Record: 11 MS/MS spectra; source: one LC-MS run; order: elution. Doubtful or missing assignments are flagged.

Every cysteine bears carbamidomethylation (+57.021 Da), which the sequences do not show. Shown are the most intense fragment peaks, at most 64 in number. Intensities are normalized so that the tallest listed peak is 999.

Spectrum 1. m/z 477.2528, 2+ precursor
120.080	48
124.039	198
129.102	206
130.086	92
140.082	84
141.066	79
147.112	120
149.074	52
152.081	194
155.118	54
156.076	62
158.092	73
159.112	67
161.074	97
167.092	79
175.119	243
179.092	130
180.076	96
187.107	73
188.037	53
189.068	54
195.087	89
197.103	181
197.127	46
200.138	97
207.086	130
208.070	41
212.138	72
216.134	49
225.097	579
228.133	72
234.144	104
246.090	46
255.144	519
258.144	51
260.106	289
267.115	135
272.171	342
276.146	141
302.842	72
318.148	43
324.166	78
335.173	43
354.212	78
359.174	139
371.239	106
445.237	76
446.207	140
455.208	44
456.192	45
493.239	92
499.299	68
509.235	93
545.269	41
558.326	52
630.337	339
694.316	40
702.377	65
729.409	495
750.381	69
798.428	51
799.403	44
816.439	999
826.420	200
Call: HSVMQVPR [near certain]
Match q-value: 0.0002
From protein: Large ribosomal subunit protein uL5 (rplE, B4F1J6)
Location: 23-30
Specificity: one end was not made by the enzyme
Residues the ladder does not order: none
Peaks accounted for:
y7 816.439
b2 225.097
y2-NH3 255.144
y6 729.409
y2 272.171
y5 630.337
internal-MQ 260.106
y1 175.119
a2 197.103
internal-SVMQ 446.207
internal-VMQ 359.174
b2-H2O 207.086
y3 371.239
internal-QV-CO 200.138
b3 324.166
y3-NH3 354.212
y1-NH3 158.092
internal-SV 187.107
internal-QV 228.133
y4 499.299
internal-SV-CO 159.112
y7-H2O 798.428
internal-VP 197.127
b4 455.208
internal-SVM 318.148

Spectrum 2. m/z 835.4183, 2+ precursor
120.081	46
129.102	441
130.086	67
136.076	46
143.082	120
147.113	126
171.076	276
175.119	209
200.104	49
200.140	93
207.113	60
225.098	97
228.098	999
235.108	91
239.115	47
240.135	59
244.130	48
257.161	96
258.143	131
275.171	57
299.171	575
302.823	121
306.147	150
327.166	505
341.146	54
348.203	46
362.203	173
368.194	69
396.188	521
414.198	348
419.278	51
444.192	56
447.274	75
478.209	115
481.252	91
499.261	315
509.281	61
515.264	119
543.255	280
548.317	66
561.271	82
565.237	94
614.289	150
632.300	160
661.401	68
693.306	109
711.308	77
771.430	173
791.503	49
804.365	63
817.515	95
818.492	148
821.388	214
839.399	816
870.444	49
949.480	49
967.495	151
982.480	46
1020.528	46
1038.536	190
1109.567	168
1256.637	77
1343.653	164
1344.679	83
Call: (+26.02)-SGGVSFAAKPQDHSQK [very likely]
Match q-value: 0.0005
From protein: Large ribosomal subunit protein uL4 (rplD, B4F1I5)
Location: 80-95
Residues the ladder does not order: S1-G2, P10-Q11
Peaks accounted for:
b3 228.098
y7 839.399
a4 299.171
b5-H2O 396.188
b4 327.166
y1-H2O 129.102
b5 414.198
y4 499.261
b6-H2O 543.255
b2 171.076
y7-H2O 821.388
y9 1038.536
y3 362.203
y10 1109.567
b7 632.300
y8 967.495
y5 614.289
internal-SFA 306.147
y2-NH3 258.143
y1 147.113
a2 143.082
internal-HS 225.098
y2-H2O 257.161
internal-PQDHS 565.237
internal-AK 200.140
y4-H2O 481.252
internal-SF 235.108
b6 561.271
y11 1256.637
y1-NH3 130.086
internal-SF-CO 207.113
y2 275.171
internal-PQD 341.146
a3 200.104
y8-H2O 949.480
internal-GVS 244.130
y9-H2O 1020.528
imm F 120.081

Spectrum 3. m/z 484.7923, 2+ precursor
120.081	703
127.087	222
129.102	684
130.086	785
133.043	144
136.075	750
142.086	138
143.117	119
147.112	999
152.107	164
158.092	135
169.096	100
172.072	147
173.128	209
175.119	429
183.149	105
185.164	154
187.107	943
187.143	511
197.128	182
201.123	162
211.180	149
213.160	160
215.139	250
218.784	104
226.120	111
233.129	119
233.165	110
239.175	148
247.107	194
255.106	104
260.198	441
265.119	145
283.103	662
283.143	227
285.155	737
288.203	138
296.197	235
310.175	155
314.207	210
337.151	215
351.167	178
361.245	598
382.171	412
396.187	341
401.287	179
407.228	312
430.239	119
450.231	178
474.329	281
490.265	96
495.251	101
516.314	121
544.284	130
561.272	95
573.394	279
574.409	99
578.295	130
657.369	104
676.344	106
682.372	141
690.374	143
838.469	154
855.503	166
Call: LNGQ(-17.03)VITIK [toss-up]; alternatively LN(-17.03)GQVITIK [long shot]
Positional isomers that this scan does not fully resolve.
Peaks accounted for, assuming the first:
y1 147.112
y1-NH3 130.086
b3 285.155
y1-H2O 129.102
internal-NGQ(-17.03) 283.103
y3 361.245
y2 260.198
internal-NGQ(-17.03)V 382.171
b4 396.187
y4 474.329
y5 573.394
internal-VIT-H2O 296.197
internal-VIT 314.207
y8 855.503
y8-NH3 838.469
b5 495.251

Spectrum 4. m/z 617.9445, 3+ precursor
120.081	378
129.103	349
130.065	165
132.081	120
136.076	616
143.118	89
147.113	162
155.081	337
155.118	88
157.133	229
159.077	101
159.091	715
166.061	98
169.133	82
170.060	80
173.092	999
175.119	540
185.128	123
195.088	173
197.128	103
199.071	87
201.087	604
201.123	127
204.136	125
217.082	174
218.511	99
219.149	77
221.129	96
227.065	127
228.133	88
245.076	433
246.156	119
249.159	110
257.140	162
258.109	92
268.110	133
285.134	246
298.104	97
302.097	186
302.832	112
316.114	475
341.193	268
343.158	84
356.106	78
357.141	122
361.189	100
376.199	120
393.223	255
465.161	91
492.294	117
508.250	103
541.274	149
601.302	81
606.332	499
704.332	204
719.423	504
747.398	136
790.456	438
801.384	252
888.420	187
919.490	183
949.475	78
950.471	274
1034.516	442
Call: AEWN(+0.98)GEYISPYAEHGK [very likely]
From protein: Met repressor (metJ, B4F178)
Location: 2-17
Residues the ladder does not order: A1-E2, W3-I8, A12-E13
Peaks accounted for:
a2 173.092
imm W 159.091
imm Y 136.076
b2 201.087
y1-H2O 129.103
y3 341.193
y7 801.384
y6 704.332
y8 888.420
internal-N(+0.98)GE 302.097
y1 147.113
y5 541.274
y2 204.136
internal-N(+0.98)GEY 465.161

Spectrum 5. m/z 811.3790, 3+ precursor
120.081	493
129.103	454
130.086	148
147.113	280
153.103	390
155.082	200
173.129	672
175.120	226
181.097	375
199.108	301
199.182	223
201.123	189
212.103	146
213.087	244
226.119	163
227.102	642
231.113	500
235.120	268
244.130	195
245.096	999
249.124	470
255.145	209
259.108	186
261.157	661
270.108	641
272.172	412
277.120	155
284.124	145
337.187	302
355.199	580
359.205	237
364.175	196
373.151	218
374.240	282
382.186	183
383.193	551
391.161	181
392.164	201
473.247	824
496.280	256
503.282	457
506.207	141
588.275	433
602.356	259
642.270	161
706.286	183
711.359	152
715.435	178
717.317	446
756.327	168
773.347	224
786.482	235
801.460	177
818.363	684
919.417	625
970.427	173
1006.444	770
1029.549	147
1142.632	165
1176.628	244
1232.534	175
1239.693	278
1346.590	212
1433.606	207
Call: EFNPN(+0.98)GIILSGGPESTTEDNSPR [very likely]
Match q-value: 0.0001
From protein: GMP synthase [glutamine-hydrolyzing] (guaA, B4EY59)
Location: 48-70
Residues the ladder does not order: E1-F2, P4-I7, P13-E14
Peaks accounted for:
y4 473.247
y9 1006.444
y7 818.363
internal-PN(+0.98)G 270.108
y8 919.417
internal-PN(+0.98)GI 383.193
imm F 120.081
a2 249.124
y6 717.317
y5 588.275
y2 272.172
internal-PN(+0.98)GII 496.280
y3 359.205
y1 175.120
b7 773.347
b3-H2O 373.151
y13 1346.590
y2-NH3 255.145
y14 1433.606
b2-H2O 259.108
b3 391.161
y11 1232.534
b7-NH3 756.327
b2 277.120
internal-GGP 212.103
internal-GPE 284.124

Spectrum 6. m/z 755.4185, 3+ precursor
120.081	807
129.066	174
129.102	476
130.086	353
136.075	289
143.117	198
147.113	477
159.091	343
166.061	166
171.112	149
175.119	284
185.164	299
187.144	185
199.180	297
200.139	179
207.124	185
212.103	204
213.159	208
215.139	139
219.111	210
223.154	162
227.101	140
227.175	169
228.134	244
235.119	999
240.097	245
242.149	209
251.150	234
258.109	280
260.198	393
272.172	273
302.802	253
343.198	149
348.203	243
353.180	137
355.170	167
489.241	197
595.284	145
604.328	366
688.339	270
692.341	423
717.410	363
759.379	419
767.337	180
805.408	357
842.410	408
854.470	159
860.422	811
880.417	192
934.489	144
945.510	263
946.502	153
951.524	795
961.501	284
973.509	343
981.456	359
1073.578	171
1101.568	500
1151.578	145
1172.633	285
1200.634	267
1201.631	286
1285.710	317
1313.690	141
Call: (+26.02)-RGDYLGATIQVIPHITNEIK [likely]
Peaks accounted for:
b8 860.422
y8 951.524
b10 1101.568
y1 147.113
y1-H2O 129.102
b7 759.379
b8-H2O 842.410
y2 260.198
y5 604.328
y6 717.410
y1-NH3 130.086
b9 973.509
imm Y 136.075
b11 isotope 1201.631
a11 1172.633
b6 688.339
b11 1200.634
a9 945.510
internal-IPH 348.203
internal-LGA 242.149
b3 355.170
y7 854.470
internal-TIQ 343.198
y8-NH3 934.489

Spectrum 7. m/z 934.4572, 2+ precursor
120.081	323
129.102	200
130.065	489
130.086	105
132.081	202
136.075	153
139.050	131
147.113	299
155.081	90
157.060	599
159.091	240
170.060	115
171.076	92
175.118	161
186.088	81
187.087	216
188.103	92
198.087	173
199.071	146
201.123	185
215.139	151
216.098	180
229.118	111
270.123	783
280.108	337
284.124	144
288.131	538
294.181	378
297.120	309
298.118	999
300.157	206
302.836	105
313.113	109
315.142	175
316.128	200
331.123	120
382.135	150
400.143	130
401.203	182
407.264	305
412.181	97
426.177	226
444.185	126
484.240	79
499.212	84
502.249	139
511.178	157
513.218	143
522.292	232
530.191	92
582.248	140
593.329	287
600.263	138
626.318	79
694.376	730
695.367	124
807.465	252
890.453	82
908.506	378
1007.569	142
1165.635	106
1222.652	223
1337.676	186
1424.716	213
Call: EWQSN(+0.98)GGTVTITADLFK [very likely]
From protein: Exported protein (PMI1199, B4ETS9)
Location: 301-317
Residues the ladder does not order: E1-W2, G7-T8
Peaks accounted for:
b2-H2O 298.118
y6 694.376
a2 288.131
y2 294.181
y8 908.506
imm F 120.081
y3 407.264
y1 147.113
y5 593.329
y7 807.465
imm W 159.091
y4 522.292
b3-H2O 426.177
y12 1222.652
y14 1424.716
internal-ADL 300.157
y1-H2O 129.102
b2 316.128
y13 1337.676
internal-TV 201.123
internal-ITAD 401.203
internal-QS 216.098
internal-WQ 315.142
internal-QS-H2O 198.087
internal-TI 215.139
y9 1007.569
b3 444.185
internal-QSN(+0.98) 331.123
internal-DL 229.118
internal-QSN(+0.98)-H2O 313.113
y11 1165.635
y1-NH3 130.086
internal-QS-CO 188.103

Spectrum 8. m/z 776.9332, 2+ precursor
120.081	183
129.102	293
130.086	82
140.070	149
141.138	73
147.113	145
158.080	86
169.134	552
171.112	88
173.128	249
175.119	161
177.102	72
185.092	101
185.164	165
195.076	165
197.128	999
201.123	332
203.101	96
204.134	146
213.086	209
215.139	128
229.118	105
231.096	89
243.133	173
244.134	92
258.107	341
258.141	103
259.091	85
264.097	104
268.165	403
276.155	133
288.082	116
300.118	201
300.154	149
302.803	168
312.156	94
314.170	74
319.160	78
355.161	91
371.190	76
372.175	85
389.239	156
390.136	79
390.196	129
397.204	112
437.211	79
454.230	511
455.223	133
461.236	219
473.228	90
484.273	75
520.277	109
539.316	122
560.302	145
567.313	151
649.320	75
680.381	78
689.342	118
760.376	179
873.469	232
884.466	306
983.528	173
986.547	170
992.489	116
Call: (+26.02)-VAAEGIILAEVAADGK [very likely]
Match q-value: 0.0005
From protein: Elongation factor Ts (tsf, B4F2D2)
Location: 56-71
Residues the ladder does not order: V1-A2
Peaks accounted for:
b2 197.128
a2 169.134
b5 454.230
b3 268.165
internal-AEG 258.107
internal-EV-CO 201.123
y1-H2O 129.102
y9 873.469
y5 461.236
y8 760.376
y10 986.547
b6 567.313
internal-EGI 300.154
y2 204.134
y6 560.302
y1 147.113
y4 390.196
a6 539.316
y7 689.342
b4 397.204
internal-EV 229.118
internal-GI 171.112
y8-NH3^2 372.175
y1-NH3 130.086
y3 319.160
internal-AEGI 371.190
internal-LAE 314.170

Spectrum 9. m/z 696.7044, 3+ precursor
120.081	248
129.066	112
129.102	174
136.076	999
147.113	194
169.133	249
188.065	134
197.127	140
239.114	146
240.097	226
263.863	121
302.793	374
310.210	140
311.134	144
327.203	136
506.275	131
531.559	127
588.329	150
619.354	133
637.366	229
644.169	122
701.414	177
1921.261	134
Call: QQAPVLYQAMQQIAEQLK picked at isotope +1 [toss-up]
Peaks accounted for:
imm Y 136.076
internal-PV-CO 169.133
b6 637.366
b2-NH3 240.097
y1 147.113
y6 701.414
y1-H2O 129.102
y5 588.329
b2-H2O 239.114
b3-NH3 311.134
internal-PV 197.127
internal-PVL 310.210
b6-H2O 619.354
b5-H2O 506.275

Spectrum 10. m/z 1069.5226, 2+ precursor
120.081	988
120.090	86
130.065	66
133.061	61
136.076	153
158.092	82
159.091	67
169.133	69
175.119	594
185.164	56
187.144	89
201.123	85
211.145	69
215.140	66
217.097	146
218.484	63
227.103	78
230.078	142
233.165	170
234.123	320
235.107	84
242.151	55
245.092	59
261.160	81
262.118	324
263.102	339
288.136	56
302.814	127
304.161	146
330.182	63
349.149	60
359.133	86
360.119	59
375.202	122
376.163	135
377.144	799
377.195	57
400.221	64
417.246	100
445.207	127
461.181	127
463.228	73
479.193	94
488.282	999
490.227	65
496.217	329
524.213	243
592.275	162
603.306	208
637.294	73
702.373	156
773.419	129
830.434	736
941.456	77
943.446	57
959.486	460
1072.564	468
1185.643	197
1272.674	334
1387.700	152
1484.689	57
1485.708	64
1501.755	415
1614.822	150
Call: FNN(+0.98)FINDSLLEGAVDALER [likely]; alternatively FN(+0.98)NFINDSLLEGAVDALER [long shot]
Positional isomers that this scan does not fully resolve.
From protein: 6,7-dimethyl-8-ribityllumazine synthase (ribH, B4EU19)
Location: 22-40
Peaks accounted for, assuming the first:
y4 488.282
imm F 120.081
b3 377.144
y8 830.434
y1 175.119
y10 1072.564
y9 959.486
y14 1501.755
internal-N(+0.98)F 263.102
y12 1272.674
a4 496.217
b2 262.118
a2 234.123
b4 524.213
y5 603.306
y11 1185.643
internal-FI-CO 233.165
y6 702.373
y13 1387.700
y15 1614.822
y2 304.161
internal-NN(+0.98) 230.078
y7 773.419
internal-FIN 375.202
y3 417.246
b3-H2O 359.133
internal-SL 201.123
internal-N(+0.98)F-CO 235.107
y1-NH3 158.092
internal-FI 261.160
y9-H2O 941.456
b5 637.294
internal-NN(+0.98)FI 490.227
y3-NH3 400.221
a3 349.149
b2-NH3 245.092
b3-NH3 360.119

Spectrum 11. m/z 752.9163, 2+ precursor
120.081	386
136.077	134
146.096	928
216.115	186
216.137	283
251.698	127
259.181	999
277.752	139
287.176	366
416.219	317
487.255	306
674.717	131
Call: (+26.02)-IFEALETALATATK [toss-up]
Peaks accounted for:
a2 259.181
imm F 120.081
b2 287.176
b3 416.219
b4 487.255

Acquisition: Species listed for the study: Candida albicans and Proteus mirabilis HI4320. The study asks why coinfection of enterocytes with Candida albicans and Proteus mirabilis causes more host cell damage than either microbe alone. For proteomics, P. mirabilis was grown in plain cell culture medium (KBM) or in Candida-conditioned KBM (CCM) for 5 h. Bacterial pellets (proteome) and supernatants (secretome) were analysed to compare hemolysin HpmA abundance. Recorded for this sample: strain: HI4320; medium: KBM cell culture medium; treatment: none (unconditioned medium); time: 5 h. Proteins were cut into peptides with trypsin. These spectra were measured on Q Exactive HF.